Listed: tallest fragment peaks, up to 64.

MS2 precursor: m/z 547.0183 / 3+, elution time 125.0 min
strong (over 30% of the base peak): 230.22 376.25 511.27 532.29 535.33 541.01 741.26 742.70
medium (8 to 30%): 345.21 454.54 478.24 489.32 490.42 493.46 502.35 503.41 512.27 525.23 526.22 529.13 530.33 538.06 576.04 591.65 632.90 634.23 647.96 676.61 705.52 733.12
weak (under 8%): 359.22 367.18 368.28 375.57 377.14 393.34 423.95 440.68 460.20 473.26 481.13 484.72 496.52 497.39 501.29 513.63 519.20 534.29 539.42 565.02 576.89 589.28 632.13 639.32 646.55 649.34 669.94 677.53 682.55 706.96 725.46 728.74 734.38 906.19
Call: (+229.16)-DITSFLK(+229.16)K(+229.16) (confidence 99%)
Modified residues: a TMT 6/10/11-plex tag on the N-terminus, a TMT 6/10/11-plex tag on K7 and a TMT 6/10/11-plex tag on K8
Molecular formula: C68[13C]12H134N13[15N]3O19
Error: +0.4 ppm
Share of listed intensity explained: 13%
Backbone bonds with an ion: 4 of 7
From protein: Cytochrome P450 2U1 (CYP2U1, Q7Z449)
Taxon: Homo sapiens
Residues the ladder does not order: T3-S4, F5-K7
Fragment assignments: 345.21 (b1) | 359.22 (y1-NH3) | 376.25 (y1) | 377.14 (y1 isotope) | 497.39 (y4++) | 591.65 (y6++) | 647.96 (y7++)

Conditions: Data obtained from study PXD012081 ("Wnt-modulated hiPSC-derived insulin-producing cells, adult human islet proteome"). This sample is of Homo sapiens origin. Conditions of this sample: run type: fraction series; material: hiPSC-derived pancreatic endocrine cells and adult pancreatic islets (mixed in TMT pool); extract: basic pH reversed-phase peptide fraction. Proteins were digested with trypsin. Tandem mass spectra were obtained on Orbitrap Fusion by means of CID fragmentation. Fragment m/z values are accurate only to about 0.5.